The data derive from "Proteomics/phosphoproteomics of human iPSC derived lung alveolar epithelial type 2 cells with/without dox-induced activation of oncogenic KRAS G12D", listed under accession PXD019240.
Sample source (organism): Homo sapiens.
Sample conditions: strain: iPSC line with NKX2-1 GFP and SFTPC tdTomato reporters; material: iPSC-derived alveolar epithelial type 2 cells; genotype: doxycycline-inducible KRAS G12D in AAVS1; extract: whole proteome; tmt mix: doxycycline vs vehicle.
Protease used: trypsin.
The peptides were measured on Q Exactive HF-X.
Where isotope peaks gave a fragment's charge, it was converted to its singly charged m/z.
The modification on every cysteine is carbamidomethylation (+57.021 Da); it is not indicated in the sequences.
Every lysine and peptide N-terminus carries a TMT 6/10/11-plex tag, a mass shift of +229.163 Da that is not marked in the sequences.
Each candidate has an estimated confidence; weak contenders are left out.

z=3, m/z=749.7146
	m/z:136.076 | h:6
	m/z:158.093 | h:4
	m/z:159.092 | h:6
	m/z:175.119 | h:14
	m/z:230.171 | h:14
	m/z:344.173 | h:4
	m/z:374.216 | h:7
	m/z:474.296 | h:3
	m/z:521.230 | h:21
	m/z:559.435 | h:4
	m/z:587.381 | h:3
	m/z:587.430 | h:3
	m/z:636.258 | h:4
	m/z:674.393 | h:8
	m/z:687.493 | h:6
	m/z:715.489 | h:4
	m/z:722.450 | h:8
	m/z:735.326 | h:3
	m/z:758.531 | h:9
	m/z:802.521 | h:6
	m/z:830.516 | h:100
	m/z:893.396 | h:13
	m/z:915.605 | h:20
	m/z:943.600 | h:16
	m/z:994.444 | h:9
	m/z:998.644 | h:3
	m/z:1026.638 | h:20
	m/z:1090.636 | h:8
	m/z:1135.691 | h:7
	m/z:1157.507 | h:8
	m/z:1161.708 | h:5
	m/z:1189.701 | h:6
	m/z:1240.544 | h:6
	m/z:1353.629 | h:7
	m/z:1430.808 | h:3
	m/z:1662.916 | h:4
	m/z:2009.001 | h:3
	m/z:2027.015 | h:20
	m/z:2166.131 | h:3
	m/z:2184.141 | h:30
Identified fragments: 175.12 = y1, 521.23 = y3, 636.26 = y4, 735.33 = y5, 893.40 = y7, 994.44 = y8, 1157.51 = y9, 587.43 = b1, 715.49 = b3, 830.52 = b4, 943.60 = b5, 1090.64 = b6, 158.09 = y1-NH3, 344.17 = y2-NH3, 1240.54 = y10-CH4SO, 1353.63 = y11-CH4SO, 1026.64 = b6-CH4SO, 1189.70 = b7-CH4SO, 1662.92 = b12-CH4SO, 559.44 = a1, 687.49 = a3, 802.52 = a4, 915.61 = a5, 136.08 = imm(Y), 159.09 = imm(W), 230.17 = cleaved tag
Candidates:
- KGADIM[+15.9949]YTGTVDCWR (99%)
Calculated monoisotopic mass: 2246.1230 Da | Mass error: -0.4 ppm | Residues the ladder does not order: G2-A3, G9-T10, C13-W14